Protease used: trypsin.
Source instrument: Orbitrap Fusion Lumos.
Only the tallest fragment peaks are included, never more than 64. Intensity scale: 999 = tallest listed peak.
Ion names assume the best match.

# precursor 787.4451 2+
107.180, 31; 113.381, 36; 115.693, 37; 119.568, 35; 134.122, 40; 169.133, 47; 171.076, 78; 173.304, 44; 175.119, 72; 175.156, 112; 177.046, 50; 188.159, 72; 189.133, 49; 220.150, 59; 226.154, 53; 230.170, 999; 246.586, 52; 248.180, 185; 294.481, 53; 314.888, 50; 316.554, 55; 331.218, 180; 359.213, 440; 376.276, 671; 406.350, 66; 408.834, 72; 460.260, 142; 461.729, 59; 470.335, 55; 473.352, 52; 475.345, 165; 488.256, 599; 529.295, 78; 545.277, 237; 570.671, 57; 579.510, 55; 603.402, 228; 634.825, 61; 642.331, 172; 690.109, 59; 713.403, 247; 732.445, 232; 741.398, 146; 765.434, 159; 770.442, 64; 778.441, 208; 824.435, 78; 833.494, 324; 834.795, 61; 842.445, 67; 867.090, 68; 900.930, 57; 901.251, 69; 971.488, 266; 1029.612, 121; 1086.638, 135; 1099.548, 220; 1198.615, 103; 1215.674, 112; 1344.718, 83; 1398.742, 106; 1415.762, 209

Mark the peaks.
y1 +K(tmt)	376.276
y2 +V	475.345
y3 +Q	603.402
y4 +E	732.445
y5 +T	833.494
y7 +PV	1029.612
y8 +G	1086.638
y9 +E	1215.674
b1 +(tmt)-E	359.213
b2 +E	488.256
b3 +G	545.277
b4 +P	642.331
b5 +V	741.398
b6 +T	842.445
b7 +E	971.488
b8 +Q	1099.548
b9 +V	1198.615
b6-H2O	824.435
a1	331.218
a2	460.260
a5	713.403
precursor-H2O²⁺	778.441
whole tag	230.170

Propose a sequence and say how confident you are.
(tmt)-EEGPVTEQVK(tmt)
Conf.: near certain, 99%

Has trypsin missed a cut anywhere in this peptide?
It has none.

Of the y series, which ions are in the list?
y1, y2, y3, y4, y5, y7, y8 and y9.